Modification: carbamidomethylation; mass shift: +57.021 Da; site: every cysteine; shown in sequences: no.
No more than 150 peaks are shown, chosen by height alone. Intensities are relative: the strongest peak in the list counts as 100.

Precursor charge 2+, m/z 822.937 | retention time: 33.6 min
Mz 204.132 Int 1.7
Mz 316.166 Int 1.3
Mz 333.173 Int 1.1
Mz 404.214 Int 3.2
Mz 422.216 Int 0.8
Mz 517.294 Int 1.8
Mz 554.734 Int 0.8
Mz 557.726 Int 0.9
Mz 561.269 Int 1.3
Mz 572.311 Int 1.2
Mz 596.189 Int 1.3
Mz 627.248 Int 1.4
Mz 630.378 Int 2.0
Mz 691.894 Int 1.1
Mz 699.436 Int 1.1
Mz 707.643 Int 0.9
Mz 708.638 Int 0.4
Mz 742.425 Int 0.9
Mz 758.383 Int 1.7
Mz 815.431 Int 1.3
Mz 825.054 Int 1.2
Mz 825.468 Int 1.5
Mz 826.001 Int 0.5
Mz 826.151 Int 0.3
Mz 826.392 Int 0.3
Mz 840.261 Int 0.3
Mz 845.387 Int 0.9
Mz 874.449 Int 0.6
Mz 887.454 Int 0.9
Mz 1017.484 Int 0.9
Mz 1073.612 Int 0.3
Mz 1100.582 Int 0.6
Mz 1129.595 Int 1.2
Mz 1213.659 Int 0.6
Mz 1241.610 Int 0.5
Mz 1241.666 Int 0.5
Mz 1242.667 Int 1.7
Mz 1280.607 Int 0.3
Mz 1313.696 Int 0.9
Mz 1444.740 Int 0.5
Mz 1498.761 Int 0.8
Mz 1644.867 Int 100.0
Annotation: y2 204.132 | y3 333.173 | y4 404.214 | y5 517.294 | y6 630.378 | y8 874.449 | b11 1241.666 | b14 1498.761 | a11 1213.659
Interpretation: GIVVMRDDEIIAEGK (prob. 90%)
PTMs: none
Formula: C70H121N19O24S
Explained intensity: 9%
Bonds covered: 7 of 14
Protein match: Dihydroorotase (CCNA_00392, A0A0H3C5S1)
Residues: 418-432
Neutral mass: 1643.859 Da

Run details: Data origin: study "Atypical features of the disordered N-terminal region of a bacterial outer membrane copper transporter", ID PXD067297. The sample material stems from Caulobacter vibrioides NA1000. Recorded for this sample: strain: NA1000; medium: PYE. Peptides were produced with trypsin as the protease. MS used: timsTOF Pro.